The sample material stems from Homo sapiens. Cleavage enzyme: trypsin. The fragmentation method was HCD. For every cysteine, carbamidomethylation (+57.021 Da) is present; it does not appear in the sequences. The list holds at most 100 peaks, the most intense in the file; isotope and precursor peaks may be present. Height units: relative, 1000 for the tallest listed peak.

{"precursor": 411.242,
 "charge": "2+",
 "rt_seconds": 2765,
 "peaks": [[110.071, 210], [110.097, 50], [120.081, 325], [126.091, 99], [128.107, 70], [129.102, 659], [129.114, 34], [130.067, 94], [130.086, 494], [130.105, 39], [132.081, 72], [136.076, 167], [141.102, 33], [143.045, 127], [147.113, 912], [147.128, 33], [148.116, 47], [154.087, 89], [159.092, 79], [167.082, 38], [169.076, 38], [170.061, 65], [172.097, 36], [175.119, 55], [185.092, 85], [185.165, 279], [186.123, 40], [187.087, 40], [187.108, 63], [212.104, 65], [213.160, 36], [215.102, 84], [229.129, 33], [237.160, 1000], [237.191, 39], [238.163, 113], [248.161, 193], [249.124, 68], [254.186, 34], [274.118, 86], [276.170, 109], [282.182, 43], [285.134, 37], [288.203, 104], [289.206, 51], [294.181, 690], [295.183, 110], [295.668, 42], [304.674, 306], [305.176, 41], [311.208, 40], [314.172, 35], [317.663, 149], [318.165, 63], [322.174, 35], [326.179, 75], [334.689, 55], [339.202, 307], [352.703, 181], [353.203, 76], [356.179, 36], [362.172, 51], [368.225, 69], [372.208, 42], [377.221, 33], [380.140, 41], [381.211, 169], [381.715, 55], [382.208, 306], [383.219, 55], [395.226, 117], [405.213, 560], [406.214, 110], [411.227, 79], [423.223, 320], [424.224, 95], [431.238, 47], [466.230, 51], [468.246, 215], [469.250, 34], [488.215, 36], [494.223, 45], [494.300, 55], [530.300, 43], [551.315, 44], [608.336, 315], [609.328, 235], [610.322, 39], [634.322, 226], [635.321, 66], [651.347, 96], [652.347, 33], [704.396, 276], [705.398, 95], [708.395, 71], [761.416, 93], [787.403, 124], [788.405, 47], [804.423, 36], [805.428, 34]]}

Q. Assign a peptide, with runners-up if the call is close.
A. LVDVFTK
P(correct): 99%

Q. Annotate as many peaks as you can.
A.
| m/z | ion |
|---|---|
| 120.081 | imm(F) |
| 129.102 | y1-H2O |
| 130.086 | y1-NH3 |
| 147.113 | y1 |
| 148.116 | y1 M+1 |
| 185.165 | a2 |
| 213.160 | b2 |
| 248.161 | y2 |
| 314.172 | internal VDV |
| 362.172 | internal DVF |
| 377.221 | y3-H2O |
| 395.226 | y3 |
| 494.300 | y4 |
| 609.328 | y5 |
| 708.395 | y6 |